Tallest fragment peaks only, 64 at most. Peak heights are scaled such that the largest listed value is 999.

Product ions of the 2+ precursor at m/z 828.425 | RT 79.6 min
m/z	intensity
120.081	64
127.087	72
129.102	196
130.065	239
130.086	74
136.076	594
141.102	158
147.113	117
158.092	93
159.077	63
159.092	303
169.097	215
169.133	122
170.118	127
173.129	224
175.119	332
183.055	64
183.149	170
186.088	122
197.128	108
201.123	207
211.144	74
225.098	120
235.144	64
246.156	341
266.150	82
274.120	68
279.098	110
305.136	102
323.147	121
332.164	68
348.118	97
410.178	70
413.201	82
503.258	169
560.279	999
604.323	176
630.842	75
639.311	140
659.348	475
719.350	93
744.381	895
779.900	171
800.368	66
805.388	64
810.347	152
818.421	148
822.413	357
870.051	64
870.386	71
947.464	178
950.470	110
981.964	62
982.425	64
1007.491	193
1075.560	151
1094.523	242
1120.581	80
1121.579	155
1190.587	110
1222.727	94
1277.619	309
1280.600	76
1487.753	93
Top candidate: PAPISDKEVDAIMNR
Reliability: 99%
Modified residues: none; Elemental formula: C70H118N20O24S; Matched intensity: 31%; Backbone bonds with an ion: 11 of 14; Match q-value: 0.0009
Fragment matches: 141.10 -> a2, 158.09 -> y1-NH3, 169.10 -> b2, 175.12 -> y1, 266.15 -> b3, 413.20 -> internal PISD, 604.32 -> y5, 639.31 -> y11²⁺, 719.35 -> y6, 744.38 -> y13²⁺, 779.90 -> y14²⁺, 818.42 -> y7, 947.46 -> y8, 1075.56 -> y9, 1190.59 -> y10, 1277.62 -> y11, 1487.75 -> y13

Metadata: Peptides were produced with trypsin as the protease. MS2 spectra: HCD, acquired on Q Exactive HF.